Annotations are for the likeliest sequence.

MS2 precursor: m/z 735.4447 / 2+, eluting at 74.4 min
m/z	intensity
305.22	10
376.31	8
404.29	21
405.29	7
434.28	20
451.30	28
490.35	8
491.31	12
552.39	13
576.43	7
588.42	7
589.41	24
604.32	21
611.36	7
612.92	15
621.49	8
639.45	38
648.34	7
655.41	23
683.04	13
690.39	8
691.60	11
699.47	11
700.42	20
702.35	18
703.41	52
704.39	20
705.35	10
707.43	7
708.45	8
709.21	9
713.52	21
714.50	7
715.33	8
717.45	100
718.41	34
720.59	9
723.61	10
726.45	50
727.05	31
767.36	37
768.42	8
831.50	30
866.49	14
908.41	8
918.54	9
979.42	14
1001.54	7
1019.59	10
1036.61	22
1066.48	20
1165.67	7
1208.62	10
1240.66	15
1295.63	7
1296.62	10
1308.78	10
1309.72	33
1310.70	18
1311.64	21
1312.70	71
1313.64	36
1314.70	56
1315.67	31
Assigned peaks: 451.30: y1; 552.39: y2; 639.45: y3; 866.49: y5; 490.35: y6++; 1036.61: y7; 434.28: b1; 491.31: b2; 604.32: b3; 831.50: b5; 918.54: b6; 1019.59: b7; 621.49: y3-H2O; 715.33: b4-NH3; 1001.54: b7-H2O; 576.43: a3; 726.45: precursor-H2O++
Rank 1: (tmtpro)-EGLQVSTK(tmtpro) [98%]
Modified residues: a TMTpro tag on the N-terminus and a TMTpro tag on K8 | Formula: C52[13C]14H114N12[15N]4O20 | Calculated mass: 1468.8746 Da | Mass error: +0.1 ppm | Matched intensity: 24% | Bonds covered: 6 of 7 | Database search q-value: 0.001 | Protein match: Mediator of RNA polymerase II transcription subunit 12 (MED12, Q93074) | Protein positions: 1675-1682 | Neutral mass: 1468.875 Da | Stretches of unproven order: Q4-V5

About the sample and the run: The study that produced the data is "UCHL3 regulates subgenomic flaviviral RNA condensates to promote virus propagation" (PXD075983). The sample is from Homo sapiens. Biotin-labelled proteins captured on streptavidin magnetic beads, eluted by boiling, digested, TMT labelled, peptides fractionated; LC-MS/MS on Q Exactive Orbitrap. The sample: strain: HEK293; material: streptavidin pulldown of cell lysate; extract: biotinylated proteins (BASU proximity labelling, streptavidin enrichment); mixed conditions: ZIKV sfRNA-BoxB or control RNA motif, Zika virus or mock infection. The peptides come from proteins digested with trypsin. Instrument = Q Exactive HF; fragmentation = CID. The fragment scans are low resolution (about ±0.5 m/z).